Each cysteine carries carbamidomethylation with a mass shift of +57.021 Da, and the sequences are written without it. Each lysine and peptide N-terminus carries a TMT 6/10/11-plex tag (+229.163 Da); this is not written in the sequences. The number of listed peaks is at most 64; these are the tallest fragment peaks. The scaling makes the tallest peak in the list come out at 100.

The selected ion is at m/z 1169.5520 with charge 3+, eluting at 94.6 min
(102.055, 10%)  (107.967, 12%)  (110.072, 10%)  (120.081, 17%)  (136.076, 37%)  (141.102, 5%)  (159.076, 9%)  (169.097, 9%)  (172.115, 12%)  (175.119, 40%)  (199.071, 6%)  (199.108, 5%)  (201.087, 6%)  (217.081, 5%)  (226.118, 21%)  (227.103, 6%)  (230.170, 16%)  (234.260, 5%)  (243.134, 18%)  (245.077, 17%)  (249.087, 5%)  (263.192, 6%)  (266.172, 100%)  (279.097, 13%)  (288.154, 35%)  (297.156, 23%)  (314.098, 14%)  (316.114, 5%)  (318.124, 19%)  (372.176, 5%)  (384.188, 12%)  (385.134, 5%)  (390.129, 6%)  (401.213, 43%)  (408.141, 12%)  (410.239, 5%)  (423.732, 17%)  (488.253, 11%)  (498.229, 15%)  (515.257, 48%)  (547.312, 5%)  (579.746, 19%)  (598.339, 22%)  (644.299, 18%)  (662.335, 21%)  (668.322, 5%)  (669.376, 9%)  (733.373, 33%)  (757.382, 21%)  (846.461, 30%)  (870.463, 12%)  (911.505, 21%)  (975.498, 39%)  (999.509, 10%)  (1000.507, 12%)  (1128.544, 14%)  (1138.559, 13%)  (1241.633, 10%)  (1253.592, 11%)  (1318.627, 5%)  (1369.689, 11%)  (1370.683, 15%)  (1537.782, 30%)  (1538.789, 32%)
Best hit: M[Oxidation]AVDALEYDESAEDANPAGALEEILENPER
Probability correct: 90%
Theoretical neutral mass: 3505.6245 Da
Share of listed intensity explained: 73%
Bond coverage: 18 of 29
Order not shown by the fragments: M1-V3, E10-N16, P17-A18, G19-A20, P28-E29
Fragment assignments: 102.055 imm(E); 136.076 imm(Y); 141.102 int PA-CO; 159.076 int SA; 169.097 int PA; 175.119 y_1; 199.071 int ES-H2O; 199.108 int PE-CO; 201.087 int AE; 217.081 int ES; 226.118 int PAG; 227.103 int PE; 230.170 intact tag; 243.134 int LE; 245.077 int DE; 279.097 int YD; 297.156 int PAGA; 316.114 int AED; 372.176 int LEE; 384.188 y_3-NH3; 390.129 int EYD-H2O; 401.213 y_3; 408.141 int EYD; 410.239 int PAGAL; 498.229 y_4-NH3; 515.257 y_4; 547.312 b_3; 598.339 b_4-CH4SO; 644.299 y_5; 662.335 b_4; 669.376 b_5-CH4SO; 733.373 b_5; 757.382 y_6; 846.461 b_6; 870.463 y_7; 911.505 b_7-CH4SO; 975.498 b_7; 999.509 y_8; 1000.507 y_8 M+1; 1128.544 y_9; 1138.559 b_8; 1241.633 y_10; 1253.592 b_9; 1318.627 b_10-CH4SO; 1369.689 y_12; 1370.683 y_12 M+1; 1537.782 y_14; 1538.789 y_14 M+1

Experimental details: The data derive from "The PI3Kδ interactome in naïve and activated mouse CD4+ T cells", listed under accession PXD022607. The sample material stems from Mus musculus. Conditions of this sample: material: CD4+ T cell blasts; extract: streptavidin affinity purification; mixed: p110δ-AviTag vs control pull-down, unstimulated vs TCR-stimulated. Enzyme used for proteolysis: trypsin. Run on Q Exactive Plus, fragmented with HCD.